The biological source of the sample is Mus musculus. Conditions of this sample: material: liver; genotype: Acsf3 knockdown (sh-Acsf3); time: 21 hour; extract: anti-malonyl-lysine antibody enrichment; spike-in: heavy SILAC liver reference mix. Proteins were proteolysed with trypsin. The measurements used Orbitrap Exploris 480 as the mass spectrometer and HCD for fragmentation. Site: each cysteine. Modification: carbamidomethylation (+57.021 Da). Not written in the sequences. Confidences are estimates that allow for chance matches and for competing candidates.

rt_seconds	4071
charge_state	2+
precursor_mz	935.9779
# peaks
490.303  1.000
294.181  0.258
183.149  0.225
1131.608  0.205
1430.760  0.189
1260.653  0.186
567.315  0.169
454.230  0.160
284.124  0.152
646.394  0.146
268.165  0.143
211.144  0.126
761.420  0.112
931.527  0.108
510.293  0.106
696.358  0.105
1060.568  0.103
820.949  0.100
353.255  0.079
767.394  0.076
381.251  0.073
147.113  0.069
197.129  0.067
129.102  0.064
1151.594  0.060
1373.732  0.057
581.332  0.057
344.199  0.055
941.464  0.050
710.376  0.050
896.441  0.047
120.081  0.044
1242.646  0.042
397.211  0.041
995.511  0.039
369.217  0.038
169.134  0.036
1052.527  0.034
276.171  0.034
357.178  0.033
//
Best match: ADPLGLEAEK[+86.0004]DGVPVFK (prob. 0.99)
Calculated monoisotopic mass: 1869.9360 Da; Share of listed intensity explained: 72%; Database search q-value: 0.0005; Residues the ladder does not order: A1-P3, G12-V13, P14-V15
Peak labels:
120.081 immonium F
129.102 y1-H2O
147.113 y1
169.134 int(VP-CO)
183.149 int(PL-CO)
197.129 int(VP)
211.144 int(PL)
268.165 int(PLG)
276.171 y2-H2O
284.124 b3
294.181 y2
344.199 int(PVF)
369.217 a4
381.251 int(PLGL)
397.211 b4
454.230 b5
490.303 y4
510.293 int(PLGLE)
567.315 b6
581.332 int(PLGLEA)
646.394 y6
696.358 b7
761.420 y7
767.394 b8
896.441 b9